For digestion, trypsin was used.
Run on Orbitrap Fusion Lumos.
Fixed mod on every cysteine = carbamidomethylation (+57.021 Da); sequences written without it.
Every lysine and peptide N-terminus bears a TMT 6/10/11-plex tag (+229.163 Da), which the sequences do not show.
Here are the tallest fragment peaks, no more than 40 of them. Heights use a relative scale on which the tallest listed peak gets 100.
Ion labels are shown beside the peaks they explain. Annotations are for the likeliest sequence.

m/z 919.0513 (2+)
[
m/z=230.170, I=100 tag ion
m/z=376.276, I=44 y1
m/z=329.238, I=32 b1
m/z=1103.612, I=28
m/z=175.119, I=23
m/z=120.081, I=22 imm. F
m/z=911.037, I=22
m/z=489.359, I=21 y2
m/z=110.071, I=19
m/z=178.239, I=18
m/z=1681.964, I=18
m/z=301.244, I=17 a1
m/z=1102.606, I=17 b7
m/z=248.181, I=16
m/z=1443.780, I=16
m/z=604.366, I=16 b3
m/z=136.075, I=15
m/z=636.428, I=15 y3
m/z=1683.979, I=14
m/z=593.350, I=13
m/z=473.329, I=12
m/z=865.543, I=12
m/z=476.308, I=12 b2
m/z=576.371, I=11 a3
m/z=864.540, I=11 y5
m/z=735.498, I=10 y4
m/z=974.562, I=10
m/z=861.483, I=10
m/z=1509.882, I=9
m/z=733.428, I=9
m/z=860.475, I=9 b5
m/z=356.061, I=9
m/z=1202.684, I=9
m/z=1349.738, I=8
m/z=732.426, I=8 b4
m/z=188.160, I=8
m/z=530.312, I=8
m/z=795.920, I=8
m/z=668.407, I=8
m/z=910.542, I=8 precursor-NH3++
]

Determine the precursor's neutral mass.
1836.088 Da, from (m/z − 1.00728) × 2.

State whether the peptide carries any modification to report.
Nope.

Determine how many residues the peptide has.
Residues: 11.

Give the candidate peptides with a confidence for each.
VFQQQLEVFLK
Conf.: 0.99
Could also be: none

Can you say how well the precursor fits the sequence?
The theoretical value, m/z 919.0530, yields a relative error of -1.9 ppm.

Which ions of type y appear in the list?
y1, y2, y3, y4 and y5.

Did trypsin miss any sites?
No missed sites.